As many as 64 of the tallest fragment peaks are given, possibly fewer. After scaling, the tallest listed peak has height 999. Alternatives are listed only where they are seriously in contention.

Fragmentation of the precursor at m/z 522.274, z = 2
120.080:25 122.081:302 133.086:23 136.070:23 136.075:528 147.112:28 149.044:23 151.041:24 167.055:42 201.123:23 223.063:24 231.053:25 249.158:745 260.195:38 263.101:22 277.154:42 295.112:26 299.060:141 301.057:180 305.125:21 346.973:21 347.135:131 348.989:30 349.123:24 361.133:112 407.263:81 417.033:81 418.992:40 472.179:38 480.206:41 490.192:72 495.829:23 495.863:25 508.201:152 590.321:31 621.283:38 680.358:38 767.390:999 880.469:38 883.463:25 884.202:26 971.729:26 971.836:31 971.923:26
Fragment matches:
767.390,y7
249.158,a2
136.075,Imm-Y
361.133,SSAD internal
407.263,y3
277.154,b2
880.469,y8
260.195,y2
680.358,y6
147.112,y1
120.080,Imm-F
201.123,IS internal
263.101,DF internal
Peptide: YISSADFIK
Confidence in the match: 0.99
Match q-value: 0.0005
From protein: Sec7 domain-containing protein (SS50377_12222, V6LTB4)
Measured neutral mass: 1042.533 Da

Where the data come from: Sample: Spironucleus salmonicida. The study looks at the endocytic system of Giardia lamblia and related metamonads, including clathrin heavy chain (CHC) and light chain across lineages. For Spironucleus salmonicida, HA-tagged CHC interactors were identified by native (non-cross-linked) co-immunoprecipitation, with co-IPs from non-transgenic wild-type parasites as controls. Recorded for this sample: extract: native anti-HA co-immunoprecipitation eluate. Enzyme used for proteolysis: trypsin. These spectra were measured on Orbitrap Fusion Lumos.